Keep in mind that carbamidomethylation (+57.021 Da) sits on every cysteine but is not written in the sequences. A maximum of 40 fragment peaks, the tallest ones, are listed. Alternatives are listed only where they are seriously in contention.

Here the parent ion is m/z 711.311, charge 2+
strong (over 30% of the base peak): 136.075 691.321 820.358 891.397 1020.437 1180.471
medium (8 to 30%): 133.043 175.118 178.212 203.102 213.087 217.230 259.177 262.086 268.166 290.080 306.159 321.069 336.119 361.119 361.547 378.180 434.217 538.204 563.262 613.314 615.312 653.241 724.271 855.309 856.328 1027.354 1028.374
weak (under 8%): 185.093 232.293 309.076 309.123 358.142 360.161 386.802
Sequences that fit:
1) AGLCEAEQEQMR [0.99]
Modifications: only the fixed ones; Elemental formula: C55H92N18O22S2; Monoisotopic mass: 1420.6075 Da; Backbone bonds with an ion: 9 of 11; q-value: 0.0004; Measured neutral mass: 1420.607 Da; Order taken from the database: A1-L3
Fragment matches: Imm-C(cam) at 133.043; y1 at 175.118; int(CE-CO) at 262.086; int(CE) at 290.080; y2 at 306.159; int(CEA) at 361.119; y3 at 434.217; y4 at 563.262; y5 at 691.321; y6 at 820.358; y7 at 891.397; y8 at 1020.437; y9 at 1180.471

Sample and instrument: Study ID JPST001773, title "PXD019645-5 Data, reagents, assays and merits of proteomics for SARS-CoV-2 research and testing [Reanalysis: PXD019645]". The digestion used trypsin. Spectrometer: Orbitrap Fusion Lumos.